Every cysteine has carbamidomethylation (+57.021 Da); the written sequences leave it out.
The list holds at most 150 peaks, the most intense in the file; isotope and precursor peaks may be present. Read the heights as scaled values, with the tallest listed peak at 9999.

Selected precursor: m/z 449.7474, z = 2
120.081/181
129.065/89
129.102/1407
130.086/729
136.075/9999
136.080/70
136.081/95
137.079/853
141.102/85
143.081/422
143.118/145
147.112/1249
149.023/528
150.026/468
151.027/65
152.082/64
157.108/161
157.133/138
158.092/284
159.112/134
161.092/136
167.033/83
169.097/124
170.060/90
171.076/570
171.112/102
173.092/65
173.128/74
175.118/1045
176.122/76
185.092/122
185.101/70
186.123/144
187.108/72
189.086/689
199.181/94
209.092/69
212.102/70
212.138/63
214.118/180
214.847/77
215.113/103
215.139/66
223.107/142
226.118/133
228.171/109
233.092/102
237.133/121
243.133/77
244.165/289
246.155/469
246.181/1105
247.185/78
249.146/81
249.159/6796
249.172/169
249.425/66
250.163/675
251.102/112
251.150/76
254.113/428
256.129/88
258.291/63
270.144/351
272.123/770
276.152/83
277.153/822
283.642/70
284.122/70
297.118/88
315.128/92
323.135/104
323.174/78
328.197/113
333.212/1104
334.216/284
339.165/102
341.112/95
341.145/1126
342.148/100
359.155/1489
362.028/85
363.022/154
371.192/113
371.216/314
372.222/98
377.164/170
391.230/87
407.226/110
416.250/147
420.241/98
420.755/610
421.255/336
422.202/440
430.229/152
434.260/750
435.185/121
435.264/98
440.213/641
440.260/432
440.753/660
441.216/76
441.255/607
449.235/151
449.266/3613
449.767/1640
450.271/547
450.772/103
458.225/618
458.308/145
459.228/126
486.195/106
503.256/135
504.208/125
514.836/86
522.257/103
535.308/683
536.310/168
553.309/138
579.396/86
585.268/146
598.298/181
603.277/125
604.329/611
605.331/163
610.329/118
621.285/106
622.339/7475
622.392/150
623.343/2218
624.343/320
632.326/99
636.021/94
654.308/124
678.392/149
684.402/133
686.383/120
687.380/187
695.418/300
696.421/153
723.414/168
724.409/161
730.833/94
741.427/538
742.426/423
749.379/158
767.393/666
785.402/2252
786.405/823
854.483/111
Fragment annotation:
129.102 → y1-18
130.086 → y1-17
136.075 → Imm-Y
137.079 → Imm-Y isotope
147.112 → y1
159.112 → internal-SV-28
161.092 → internal-ST-28
169.097 → internal-SV-18
171.076 → internal-ST-18
187.108 → internal-SV
189.086 → internal-ST
223.107 → internal-YS-28
228.171 → y2-18
233.092 → internal-YS-18
246.181 → y2
247.185 → y2 isotope
249.159 → a2
250.163 → a2 isotope
251.102 → internal-YS
277.153 → b2
333.212 → y3
334.216 → y3 isotope
377.164 → internal-STTS
416.250 → y4-18
434.260 → y4
435.264 → y4 isotope
535.308 → y5
536.310 → y5 isotope
604.329 → y6-18
605.331 → y6-18 isotope
622.339 → y6
623.343 → y6 isotope
624.343 → y6 2nd isotope
767.393 → y7-18
785.402 → y7
786.405 → y7 isotope
Top hit: LYSTTSVK
Confidence: firm
Mods: none
Monoisotopic mass: 897.4807 Da
Taxon: Saccharomyces cerevisiae
Observed mass: 897.480 Da
Order not fixed by the main ion series: none

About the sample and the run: Source organism: Saccharomyces cerevisiae. Conditions of this sample: strain: BY4742 derivative; material: purified oligosaccharyltransferase complex; genotype: OST3 complex only (ost6 deletion, OST3 overexpression, OST4-1D4 tag); extract: tryptic peptides, EndoH deglycosylated. For digestion, trypsin was used. Instrument and fragmentation method: Q Exactive, HCD.